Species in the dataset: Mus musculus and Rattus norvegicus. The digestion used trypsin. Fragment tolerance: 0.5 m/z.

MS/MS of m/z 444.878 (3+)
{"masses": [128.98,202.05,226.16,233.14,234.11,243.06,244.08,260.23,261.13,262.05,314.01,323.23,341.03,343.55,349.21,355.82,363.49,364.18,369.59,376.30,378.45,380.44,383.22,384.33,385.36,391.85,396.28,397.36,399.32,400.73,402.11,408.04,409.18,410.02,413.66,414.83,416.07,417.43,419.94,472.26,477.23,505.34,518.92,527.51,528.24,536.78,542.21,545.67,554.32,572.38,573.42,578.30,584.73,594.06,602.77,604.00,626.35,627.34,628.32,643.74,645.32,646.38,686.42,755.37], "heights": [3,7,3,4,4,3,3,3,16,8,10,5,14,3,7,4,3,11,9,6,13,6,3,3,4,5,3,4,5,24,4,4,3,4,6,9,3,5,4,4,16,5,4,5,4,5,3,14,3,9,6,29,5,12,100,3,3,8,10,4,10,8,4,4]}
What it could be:
- GANFHEVTTDNK | 99%
Modified residues: none
Explained intensity: 42%
Cleavages seen: 6 of 11
Measured neutral mass: 1331.612 Da
Stretches of unproven order: G1-A2, F4-V7, N11-K12
Peak assignments:
261.13: y2
369.59: b7-H2O^2 or b7-NH3^2
376.30: y3
378.45: b7^2
477.23: y4
545.67: y9^2
578.30: y5
594.06: b11^2 or y10-H2O^2
602.77: y10^2
755.37: b7